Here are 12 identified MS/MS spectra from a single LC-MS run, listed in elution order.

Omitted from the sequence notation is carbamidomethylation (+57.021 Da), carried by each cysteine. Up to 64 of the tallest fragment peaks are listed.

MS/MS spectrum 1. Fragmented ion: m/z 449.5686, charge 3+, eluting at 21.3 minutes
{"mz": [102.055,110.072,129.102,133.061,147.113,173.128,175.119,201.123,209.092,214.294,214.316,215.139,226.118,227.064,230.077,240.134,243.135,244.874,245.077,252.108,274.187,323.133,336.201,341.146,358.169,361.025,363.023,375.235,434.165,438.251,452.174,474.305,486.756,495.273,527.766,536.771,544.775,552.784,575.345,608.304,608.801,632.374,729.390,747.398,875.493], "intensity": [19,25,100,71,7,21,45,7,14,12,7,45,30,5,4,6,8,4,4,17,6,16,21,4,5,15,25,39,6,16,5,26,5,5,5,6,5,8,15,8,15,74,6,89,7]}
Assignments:
* 747.398 = y7
* 632.374 = y6
* 175.119 = y1
* 215.139 = a2
* 375.235 = y3
* 474.305 = y4
* 173.128 = TV-CO internal
* 102.055 = E immonium
* 438.251 = y8^2
* 608.801 = y11-NH3^2
* 575.345 = y5
* 243.135 = b2
* 608.304 = y11-H2O^2
* 552.784 = y10^2
* 875.493 = y8
* 201.123 = TV internal
* 274.187 = y2
* 729.390 = y7-H2O
* 358.169 = b6^2
* 486.756 = y9-NH3^2
* 495.273 = y9^2
* 230.077 = DN internal
* 245.077 = ED internal
Proposed sequence: IEDNKDGTVTVR (0.99)
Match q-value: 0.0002; Order not fixed by the main ion series: I1-E2

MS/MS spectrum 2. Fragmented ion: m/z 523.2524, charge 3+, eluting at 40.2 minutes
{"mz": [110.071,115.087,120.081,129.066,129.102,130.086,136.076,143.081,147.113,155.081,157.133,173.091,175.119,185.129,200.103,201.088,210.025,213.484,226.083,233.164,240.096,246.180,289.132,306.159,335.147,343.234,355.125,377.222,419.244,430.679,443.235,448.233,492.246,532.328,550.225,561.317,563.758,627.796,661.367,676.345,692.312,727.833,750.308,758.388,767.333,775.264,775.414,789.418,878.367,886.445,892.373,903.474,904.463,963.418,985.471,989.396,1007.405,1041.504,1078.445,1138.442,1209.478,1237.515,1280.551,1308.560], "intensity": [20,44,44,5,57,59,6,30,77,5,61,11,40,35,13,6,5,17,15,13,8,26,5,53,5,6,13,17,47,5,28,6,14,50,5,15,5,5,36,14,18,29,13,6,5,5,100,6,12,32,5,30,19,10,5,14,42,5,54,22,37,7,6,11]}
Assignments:
* 147.113 = y1
* 157.133 = a2
* 130.086 = y1-NH3
* 129.102 = y1-H2O
* 185.129 = b2
* 727.833 = y12^2
* 246.180 = y2
* 692.312 = y11^2
* 377.222 = y3
* 492.246 = y4
* 136.076 = Y immonium
* 627.796 = y10^2
* 563.758 = y9^2
* 550.225 = RYDD internal
Proposed sequence: LAEQAERYDDMVK (0.99)
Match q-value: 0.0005; Order not fixed by the main ion series: A5-D9

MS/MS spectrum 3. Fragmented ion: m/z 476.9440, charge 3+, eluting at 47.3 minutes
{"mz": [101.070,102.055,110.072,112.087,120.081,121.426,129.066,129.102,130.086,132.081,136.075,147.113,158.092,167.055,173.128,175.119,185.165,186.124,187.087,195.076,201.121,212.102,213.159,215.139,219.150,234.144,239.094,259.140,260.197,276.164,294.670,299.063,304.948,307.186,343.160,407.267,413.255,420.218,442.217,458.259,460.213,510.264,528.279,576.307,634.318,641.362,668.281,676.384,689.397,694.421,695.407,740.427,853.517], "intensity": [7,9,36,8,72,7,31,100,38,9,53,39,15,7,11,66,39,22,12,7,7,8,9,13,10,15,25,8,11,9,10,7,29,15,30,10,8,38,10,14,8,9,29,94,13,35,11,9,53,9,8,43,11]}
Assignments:
* 576.307 = y6
* 175.119 = y1
* 689.397 = y7
* 740.427 = b7
* 420.218 = y4
* 641.362 = b6
* 343.160 = IND internal
* 528.279 = b5
* 186.124 = b2
* 158.092 = y1-NH3
* 853.517 = b8
* 276.164 = y2
* 510.264 = b5-H2O
* 460.213 = y5-NH3
* 112.087 = R-NH3 immonium
* 413.255 = b4
* 259.140 = y2-NH3
Proposed sequence: GKINDIVLVGGSTR (0.99)
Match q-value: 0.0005; Order not fixed by the main ion series: G1-K2, I3-N4, V9-G10, G11-S12

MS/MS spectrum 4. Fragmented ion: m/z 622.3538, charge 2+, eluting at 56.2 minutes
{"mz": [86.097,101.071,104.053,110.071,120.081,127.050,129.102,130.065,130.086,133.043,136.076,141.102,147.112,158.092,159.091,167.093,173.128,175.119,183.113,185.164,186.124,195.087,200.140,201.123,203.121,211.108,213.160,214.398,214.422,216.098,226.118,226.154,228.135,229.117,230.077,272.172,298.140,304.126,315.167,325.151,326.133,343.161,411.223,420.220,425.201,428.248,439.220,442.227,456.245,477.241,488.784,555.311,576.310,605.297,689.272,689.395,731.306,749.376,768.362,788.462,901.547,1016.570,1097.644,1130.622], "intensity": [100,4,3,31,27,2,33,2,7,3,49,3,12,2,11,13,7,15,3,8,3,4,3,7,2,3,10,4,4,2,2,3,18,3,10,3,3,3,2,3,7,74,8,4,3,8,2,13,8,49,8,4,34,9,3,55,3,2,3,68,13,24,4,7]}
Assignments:
* 86.097 = L/I immonium
* 343.161 = b3
* 788.462 = y8
* 689.395 = y7
* 477.241 = y5
* 576.310 = y6
* 1016.570 = y10
* 228.135 = b2
* 175.119 = y1
* 901.547 = y9
* 442.227 = NDIV internal
* 213.160 = IV internal
* 230.077 = ND internal
* 428.248 = a4
* 185.164 = IV-CO internal
* 456.245 = b4
* 1130.622 = y11
* 201.123 = DI-CO internal
* 326.133 = b3-NH3
* 420.220 = y4
* 555.311 = b5
* 200.140 = a2
* 211.108 = b2-NH3
* 229.117 = DI internal
* 325.151 = b3-H2O
* 315.167 = a3
* 158.092 = y1-NH3
* 439.220 = b4-NH3
Proposed sequence: INDIVLVGGSTR (0.99)
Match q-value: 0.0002; Order not fixed by the main ion series: G9-T11

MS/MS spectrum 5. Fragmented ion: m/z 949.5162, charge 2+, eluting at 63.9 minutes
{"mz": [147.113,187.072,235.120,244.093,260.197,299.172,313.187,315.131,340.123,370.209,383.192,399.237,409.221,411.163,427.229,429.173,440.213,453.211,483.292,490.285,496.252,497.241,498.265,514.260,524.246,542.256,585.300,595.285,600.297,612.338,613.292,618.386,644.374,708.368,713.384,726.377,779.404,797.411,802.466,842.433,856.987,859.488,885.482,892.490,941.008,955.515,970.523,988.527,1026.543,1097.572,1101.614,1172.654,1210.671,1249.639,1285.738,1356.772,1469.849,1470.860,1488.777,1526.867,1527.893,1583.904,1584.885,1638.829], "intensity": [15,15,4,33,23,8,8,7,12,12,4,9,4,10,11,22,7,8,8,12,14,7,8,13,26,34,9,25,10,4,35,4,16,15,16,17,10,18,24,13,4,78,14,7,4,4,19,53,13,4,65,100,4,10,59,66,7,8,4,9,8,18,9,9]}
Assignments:
* 1172.654 = y11
* 859.488 = y8
* 1356.772 = y13
* 1101.614 = y10
* 1285.738 = y12
* 988.527 = y9
* 613.292 = b8
* 542.256 = b7
* 244.093 = b3
* 524.246 = b7-H2O
* 595.285 = b8-H2O
* 802.466 = y7
* 260.197 = y2
* 429.173 = b6
* 970.523 = y9-H2O
* 797.411 = b10
* 1583.904 = y16
* 726.377 = b9
* 147.113 = y1
* 708.368 = b9-H2O
* 187.072 = b2
* 514.260 = a7
* 370.209 = GPSK internal
* 490.285 = y4
* 411.163 = b6-H2O
* 779.404 = b10-H2O
* 1638.829 = b18
* 585.300 = a8
* 1526.867 = y15
* 299.172 = AGGL internal
* 1470.860 = y14 iso1
* 313.187 = PSK internal
* 892.490 = b11-H2O
* 315.131 = b4
* 1469.849 = y14
* 618.386 = y5
* 941.008 = prec-NH3^2
Proposed sequence: DAGAGGLALAIEGPSKTEIK (0.99)
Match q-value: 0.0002; Order not fixed by the main ion series: D1-A2, P14-S15, T17-E18

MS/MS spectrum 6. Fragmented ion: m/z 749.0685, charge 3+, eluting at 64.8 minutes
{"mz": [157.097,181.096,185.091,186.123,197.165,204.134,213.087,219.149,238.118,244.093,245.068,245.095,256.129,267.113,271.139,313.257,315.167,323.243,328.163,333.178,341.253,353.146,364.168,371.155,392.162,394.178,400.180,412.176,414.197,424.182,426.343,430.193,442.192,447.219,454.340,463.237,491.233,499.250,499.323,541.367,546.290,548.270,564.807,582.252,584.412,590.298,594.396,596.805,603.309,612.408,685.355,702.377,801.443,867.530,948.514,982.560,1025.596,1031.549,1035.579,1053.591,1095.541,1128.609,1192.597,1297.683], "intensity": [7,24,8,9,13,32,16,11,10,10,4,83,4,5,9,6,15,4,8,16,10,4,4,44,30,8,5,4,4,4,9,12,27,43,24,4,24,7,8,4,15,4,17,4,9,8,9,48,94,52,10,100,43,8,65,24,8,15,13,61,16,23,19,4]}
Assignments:
* 702.377 = y7
* 603.309 = y6
* 245.095 = PM[Oxidation] internal
* 948.514 = y9
* 1053.591 = b11
* 612.408 = b6
* 596.805 = y11^2
* 371.155 = PSAD internal
* 447.219 = y4
* 801.443 = y8
* 204.134 = y2
* 392.162 = PM[Oxidation]F internal
* 442.192 = PSADA internal
* 454.340 = b4
* 982.560 = b10
* 491.233 = PM[Oxidation]FV internal
* 1128.609 = y11-CH4SO
* 1192.597 = y11
* 564.807 = y11-CH4SO^2
* 333.178 = y3
* 1095.541 = y10
* 1031.549 = y10-CH4SO
* 546.290 = y5
* 315.167 = y3-H2O
* 1035.579 = b11-H2O
* 430.193 = y4-NH3
* 244.093 = NE internal
* 341.253 = b3
* 685.355 = y7-NH3
* 238.118 = SAP-H2O internal
* 594.396 = b6-H2O
* 426.343 = a4
* 584.412 = a6
* 271.139 = GVN internal
* 186.123 = y2-H2O
* 867.530 = b9
* 185.091 = PS internal
* 590.298 = PM[Oxidation]FVV internal
* 394.178 = M[Oxidation]FV internal
* 1025.596 = a11
* 157.097 = VG internal
* 313.257 = a3
* 400.180 = GVNE internal
* 541.367 = b5
* 1297.683 = b13
* 323.243 = b3-H2O
* 256.129 = SAP internal
* 548.270 = y10^2
Proposed sequence: KVIISAPSADAPM[Oxidation]FVVGVNEGK (0.99)
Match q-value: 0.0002; Order not fixed by the main ion series: K1-I3, P7-A9, G21-K22

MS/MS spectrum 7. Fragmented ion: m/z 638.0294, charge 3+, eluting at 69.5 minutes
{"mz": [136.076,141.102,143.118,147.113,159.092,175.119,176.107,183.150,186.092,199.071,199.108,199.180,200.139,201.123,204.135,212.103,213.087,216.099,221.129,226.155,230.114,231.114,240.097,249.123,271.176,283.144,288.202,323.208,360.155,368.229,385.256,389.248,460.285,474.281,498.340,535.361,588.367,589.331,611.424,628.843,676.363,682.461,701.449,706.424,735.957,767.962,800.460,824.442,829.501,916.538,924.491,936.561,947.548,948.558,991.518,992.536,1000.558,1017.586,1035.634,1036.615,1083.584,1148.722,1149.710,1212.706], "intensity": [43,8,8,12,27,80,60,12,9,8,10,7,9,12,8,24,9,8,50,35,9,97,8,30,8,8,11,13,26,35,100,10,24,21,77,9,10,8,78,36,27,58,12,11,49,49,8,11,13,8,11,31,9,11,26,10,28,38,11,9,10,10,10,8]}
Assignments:
* 385.256 = y3
* 231.114 = b2-H2O
* 175.119 = y1
* 611.424 = y5
* 498.340 = y4
* 682.461 = y6
* 221.129 = a2
* 767.962 = y14^2
* 735.957 = y14-CH4SO^2
* 226.155 = PK internal
* 368.229 = y3-NH3
* 936.561 = y9-CH4SO
* 249.123 = b2
* 1000.558 = y9
* 360.155 = b3-H2O
* 323.208 = PPK internal
* 829.501 = y7
* 288.202 = y2
* 1035.634 = y10-CH4SO
* 1148.722 = y11-CH4SO
* 1083.584 = b10
* 535.361 = PPKLV internal
* 1212.706 = y11
* 271.176 = y2-NH3
Proposed sequence: FTEPPKLVGNM[Oxidation]ALLPLR (0.99)
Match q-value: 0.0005; Order not fixed by the main ion series: F1-T2, P4-K6, L7-V8, G9-N10

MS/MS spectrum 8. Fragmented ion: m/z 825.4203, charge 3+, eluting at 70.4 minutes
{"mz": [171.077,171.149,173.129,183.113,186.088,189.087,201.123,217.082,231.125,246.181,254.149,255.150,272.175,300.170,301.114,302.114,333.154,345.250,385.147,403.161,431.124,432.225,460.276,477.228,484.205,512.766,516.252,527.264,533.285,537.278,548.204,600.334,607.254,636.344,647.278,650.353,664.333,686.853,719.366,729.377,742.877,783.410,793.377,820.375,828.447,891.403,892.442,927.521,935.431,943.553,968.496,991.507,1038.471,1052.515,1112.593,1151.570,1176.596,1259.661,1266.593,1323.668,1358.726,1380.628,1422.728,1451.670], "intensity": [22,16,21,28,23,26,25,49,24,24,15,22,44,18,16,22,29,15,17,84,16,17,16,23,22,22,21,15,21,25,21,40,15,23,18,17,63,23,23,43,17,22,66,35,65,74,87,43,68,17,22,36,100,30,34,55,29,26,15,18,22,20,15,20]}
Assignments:
* 892.442 = y8
* 403.161 = b3
* 935.431 = b8-H2O
* 793.377 = y7
* 828.447 = y8-CH4SO
* 664.333 = y6
* 217.082 = b2
* 729.377 = y7-CH4SO
* 600.334 = y6-CH4SO
* 991.507 = y9
* 1112.593 = y11-CH4SO
* 1052.515 = b9
* 333.154 = FGQ internal
* 1176.596 = y11
* 189.087 = a2
* 1259.661 = y12-CH4SO
* 246.181 = y2
* 477.228 = b8^2
* 1358.726 = y13-CH4SO
* 173.129 = y3^2
* 1323.668 = y12
* 385.147 = b3-H2O
* 432.225 = VFGQ internal
* 460.276 = y4
* 1422.728 = y13
* 345.250 = y3
Proposed sequence: TDWLDGKHVVFGQVVEGM[Oxidation]DVVK (0.99)
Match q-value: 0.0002; Order not fixed by the main ion series: T1-D2, L4-H8, G12-Q13, G17-M18, V21-K22

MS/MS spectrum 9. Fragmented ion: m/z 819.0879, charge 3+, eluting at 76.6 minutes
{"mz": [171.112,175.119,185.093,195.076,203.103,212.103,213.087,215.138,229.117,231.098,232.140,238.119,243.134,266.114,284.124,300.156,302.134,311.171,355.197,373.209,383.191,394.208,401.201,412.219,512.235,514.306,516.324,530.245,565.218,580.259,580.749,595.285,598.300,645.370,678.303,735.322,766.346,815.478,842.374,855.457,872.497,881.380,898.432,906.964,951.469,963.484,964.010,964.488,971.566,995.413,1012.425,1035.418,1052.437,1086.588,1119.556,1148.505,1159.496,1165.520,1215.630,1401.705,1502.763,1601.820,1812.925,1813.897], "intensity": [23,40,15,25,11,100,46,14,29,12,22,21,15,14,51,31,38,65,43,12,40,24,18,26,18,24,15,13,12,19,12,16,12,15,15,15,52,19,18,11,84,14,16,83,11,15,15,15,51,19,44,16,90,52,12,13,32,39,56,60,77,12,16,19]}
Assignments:
* 212.103 = PN internal
* 872.497 = y8
* 906.964 = y16^2
* 1502.763 = y13
* 311.171 = PNV internal
* 1401.705 = y12
* 1215.630 = y11
* 1086.588 = y10
* 284.124 = b3-H2O
* 971.566 = y9
* 213.087 = b2-H2O
* 383.191 = b4-H2O
* 175.119 = y1
* 302.134 = b3
* 300.156 = AVE internal
* 229.117 = VE internal
* 412.219 = PNVT internal
* 171.112 = AV internal
* 815.478 = y7
* 512.235 = b5-H2O
* 401.201 = b4
* 1812.925 = y16
* 243.134 = EI internal
* 516.324 = y4
* 645.370 = y5
* 215.138 = EI-CO internal
* 530.245 = b5
* 1601.820 = y14
* 598.300 = PNVTW internal
* 231.098 = b2
* 373.209 = a4
* 203.103 = a2
* 855.457 = y8-NH3
Proposed sequence: ETAVEIPNVTWEDVGGLENVKR (0.99)
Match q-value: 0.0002; Order not fixed by the main ion series: E1-T2, P7-N8, G16-L17, N19-K21

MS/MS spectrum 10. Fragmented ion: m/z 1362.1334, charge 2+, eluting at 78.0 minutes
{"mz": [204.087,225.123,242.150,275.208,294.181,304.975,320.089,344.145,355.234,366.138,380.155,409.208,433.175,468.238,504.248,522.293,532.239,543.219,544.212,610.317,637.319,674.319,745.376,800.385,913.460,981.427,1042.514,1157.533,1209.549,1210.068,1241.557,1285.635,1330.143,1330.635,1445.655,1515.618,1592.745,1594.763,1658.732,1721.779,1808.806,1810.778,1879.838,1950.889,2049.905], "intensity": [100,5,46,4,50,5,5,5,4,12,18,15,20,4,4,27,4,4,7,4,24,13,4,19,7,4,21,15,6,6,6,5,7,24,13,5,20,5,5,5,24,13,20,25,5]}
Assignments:
* 294.181 = y2
* 242.150 = b2
* 522.293 = y4
* 1950.889 = y16
* 637.319 = y5
* 1808.806 = y14
* 1042.514 = y8
* 1592.745 = y12
* 433.175 = IGM[Oxidation]D internal
* 1879.838 = y15
* 800.385 = y6
* 1157.533 = y9
* 409.208 = y3
* 674.319 = b6
* 1810.778 = b16
* 1445.655 = y11
* 1330.143 = prec-CH4SO^2
* 913.460 = y7
* 1241.557 = y21^2
* 1285.635 = y10
* 1721.779 = y13
* 344.145 = DLD internal
* 225.123 = b2-NH3
* 320.089 = GM[Oxidation]D internal
* 355.234 = b3
* 610.317 = b6-CH4SO
Proposed sequence: IQIGM[Oxidation]DVAASEFCKDELYDLDFK (0.99)
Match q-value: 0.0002; Order not fixed by the main ion series: I1-Q2, G4-D6, F22-K23

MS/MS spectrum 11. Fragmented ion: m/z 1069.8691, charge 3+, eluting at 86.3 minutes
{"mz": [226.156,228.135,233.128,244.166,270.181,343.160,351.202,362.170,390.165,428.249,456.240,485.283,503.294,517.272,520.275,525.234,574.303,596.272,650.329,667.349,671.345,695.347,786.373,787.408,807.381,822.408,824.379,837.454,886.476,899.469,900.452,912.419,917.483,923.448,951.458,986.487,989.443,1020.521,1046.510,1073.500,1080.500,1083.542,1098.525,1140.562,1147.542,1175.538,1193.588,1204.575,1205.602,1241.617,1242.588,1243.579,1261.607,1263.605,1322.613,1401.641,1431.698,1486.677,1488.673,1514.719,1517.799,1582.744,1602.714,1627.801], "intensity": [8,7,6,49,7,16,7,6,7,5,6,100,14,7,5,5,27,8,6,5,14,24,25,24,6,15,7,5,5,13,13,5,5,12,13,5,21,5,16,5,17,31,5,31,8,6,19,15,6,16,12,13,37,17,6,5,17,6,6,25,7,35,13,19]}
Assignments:
* 244.166 = y2
* 1261.607 = y12
* 574.303 = y5
* 787.408 = y7
* 695.347 = b6
* 1431.698 = y14
* 1046.510 = y9
* 1204.575 = y11
* 1243.579 = y12-H2O
* 923.448 = b8
* 1147.542 = y10
* 226.156 = y2-H2O
* 228.135 = GLG internal
* 517.272 = y4
* 270.181 = b3
* 362.170 = VFD internal
* 886.476 = y8
* 986.487 = y19-H2O^2
* 525.234 = VFDY internal
* 1020.521 = b9
Proposed sequence: VAVFDYVEPTPIGTTWGLGGTCVNVGCIPK (0.90)
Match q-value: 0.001; Order not fixed by the main ion series: V1-V3, F4-Y6, V7-E8, T10-W16, G17-L18, N24-V25, C27-I28, P29-K30

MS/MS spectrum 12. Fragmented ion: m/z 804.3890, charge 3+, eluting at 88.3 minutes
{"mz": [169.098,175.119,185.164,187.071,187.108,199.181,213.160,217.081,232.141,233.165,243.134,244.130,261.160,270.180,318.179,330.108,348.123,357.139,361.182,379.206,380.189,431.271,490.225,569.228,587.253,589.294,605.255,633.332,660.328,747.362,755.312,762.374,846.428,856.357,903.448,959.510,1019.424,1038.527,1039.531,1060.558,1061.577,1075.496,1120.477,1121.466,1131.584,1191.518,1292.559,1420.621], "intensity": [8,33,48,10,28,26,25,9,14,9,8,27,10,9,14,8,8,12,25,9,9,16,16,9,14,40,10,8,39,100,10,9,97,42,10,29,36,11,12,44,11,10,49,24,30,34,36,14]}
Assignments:
* 747.362 = y7
* 846.428 = y8
* 185.164 = VL-CO internal
* 1060.558 = y10
* 589.294 = y5
* 660.328 = y6
* 1019.424 = b10
* 175.119 = y1
* 1131.584 = y11
* 959.510 = y9
* 187.108 = VS internal
* 213.160 = VL internal
* 361.182 = y3
* 490.225 = y4
* 232.141 = y2
* 587.253 = b6-H2O
* 357.139 = b4-H2O
* 187.071 = AD internal
* 605.255 = b6
* 217.081 = SE internal
* 348.123 = SEM internal
* 330.108 = SEM-H2O internal
* 169.098 = VS-H2O internal
Proposed sequence: SASEMVLADDNFATIVSAVEEGR (0.99)
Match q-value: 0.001; Order not fixed by the main ion series: S1-V6, L7-D10, N11-F12

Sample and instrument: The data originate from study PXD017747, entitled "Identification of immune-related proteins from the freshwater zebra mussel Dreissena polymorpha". This one is from Dreissena polymorpha. Digestion protease: trypsin. The measurements were made on Q Exactive HF.